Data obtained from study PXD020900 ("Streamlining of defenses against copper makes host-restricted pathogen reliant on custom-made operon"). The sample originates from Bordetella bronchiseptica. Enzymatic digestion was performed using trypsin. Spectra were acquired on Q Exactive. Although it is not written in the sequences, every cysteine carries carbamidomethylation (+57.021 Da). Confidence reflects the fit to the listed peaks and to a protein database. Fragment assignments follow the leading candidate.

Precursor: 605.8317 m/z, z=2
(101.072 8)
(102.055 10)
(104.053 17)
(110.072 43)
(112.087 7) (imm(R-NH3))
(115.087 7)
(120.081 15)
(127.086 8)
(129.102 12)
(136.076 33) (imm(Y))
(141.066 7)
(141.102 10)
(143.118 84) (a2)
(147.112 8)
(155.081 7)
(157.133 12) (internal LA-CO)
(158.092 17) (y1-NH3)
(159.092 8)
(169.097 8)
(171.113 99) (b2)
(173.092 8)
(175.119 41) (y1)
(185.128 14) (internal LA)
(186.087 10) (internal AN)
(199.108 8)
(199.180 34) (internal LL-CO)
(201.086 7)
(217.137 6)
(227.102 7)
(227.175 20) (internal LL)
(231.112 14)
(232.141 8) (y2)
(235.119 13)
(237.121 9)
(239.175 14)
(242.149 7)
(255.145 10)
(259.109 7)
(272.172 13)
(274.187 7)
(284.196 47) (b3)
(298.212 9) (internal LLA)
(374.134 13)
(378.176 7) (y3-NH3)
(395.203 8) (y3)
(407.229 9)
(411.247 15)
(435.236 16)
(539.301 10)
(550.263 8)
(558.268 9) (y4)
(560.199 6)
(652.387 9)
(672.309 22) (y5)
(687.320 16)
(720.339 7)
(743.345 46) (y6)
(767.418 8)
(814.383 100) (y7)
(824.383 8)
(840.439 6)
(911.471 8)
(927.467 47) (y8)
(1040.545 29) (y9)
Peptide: AVLLAANYYGR
Confidence: confident
Other contenders: none close
Precursor mass error: -1.5 ppm; Bonds covered: 9 of 10; Order not fixed by the main ion series: A1-V2